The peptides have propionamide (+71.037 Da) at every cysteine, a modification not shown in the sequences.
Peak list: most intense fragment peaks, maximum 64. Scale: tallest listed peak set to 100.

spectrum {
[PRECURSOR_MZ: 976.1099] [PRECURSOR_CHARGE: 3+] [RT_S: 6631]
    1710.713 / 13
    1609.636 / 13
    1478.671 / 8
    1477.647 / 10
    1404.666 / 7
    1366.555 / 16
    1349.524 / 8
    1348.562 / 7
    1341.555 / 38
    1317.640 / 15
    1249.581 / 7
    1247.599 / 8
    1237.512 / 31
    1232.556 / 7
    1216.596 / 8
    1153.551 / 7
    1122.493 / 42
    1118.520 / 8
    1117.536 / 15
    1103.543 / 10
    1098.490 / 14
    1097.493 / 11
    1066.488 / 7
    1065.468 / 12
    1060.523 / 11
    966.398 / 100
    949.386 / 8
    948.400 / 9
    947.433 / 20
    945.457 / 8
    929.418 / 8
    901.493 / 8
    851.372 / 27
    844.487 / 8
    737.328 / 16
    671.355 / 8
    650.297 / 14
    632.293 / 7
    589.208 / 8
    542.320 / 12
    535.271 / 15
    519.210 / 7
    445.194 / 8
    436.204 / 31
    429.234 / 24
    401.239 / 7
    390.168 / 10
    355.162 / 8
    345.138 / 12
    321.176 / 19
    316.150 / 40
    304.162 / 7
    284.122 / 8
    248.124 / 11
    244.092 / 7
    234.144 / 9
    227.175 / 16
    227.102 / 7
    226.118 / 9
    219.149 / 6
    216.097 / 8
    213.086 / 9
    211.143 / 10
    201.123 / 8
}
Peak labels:
mz,ion
234.14,y2
321.18,y3
436.20,y4
535.27,y5
650.30,y6
737.33,y7
851.37,y8
966.40,y9
1065.47,y10
1122.49,y11
1237.51,y12
1366.56,y13
1609.64,y16
316.15,b3
429.23,b4
542.32,b5
671.36,b6
947.43,b8
1060.52,b9
1117.54,b10
1216.60,b11
1317.64,b12
632.29,y6-H2O
1349.52,y13-NH3
929.42,b8-H2O
401.24,a4
201.12,internal VT
216.10,internal TGG
227.18,internal IL
244.09,internal GGE
345.14,internal TGGE
390.17,internal LEM(+15.99)
519.21,internal LEM(+15.99)E
Plausible peptides:
  SDILLEM(+15.99)ELGVTGGEEDGVDNSDVDSSK 0.90
Modified residues: oxidation on M7 | Elemental formula: C118H192N30O54S | Mass error: +5.4 ppm | Bonds covered: 21 of 27 | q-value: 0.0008 | Protein match: fructose-bisphosphate aldolase (PANT1444_LOCUS12377, A0A7S0HSB2) | Location: 201-228 | Observed mass: 2925.308 Da

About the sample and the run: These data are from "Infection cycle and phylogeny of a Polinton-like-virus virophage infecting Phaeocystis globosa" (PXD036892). Recorded for this sample: method: Q Exactive HF. The peptides come from proteins digested with trypsin. Fragmentation was carried out by HCD.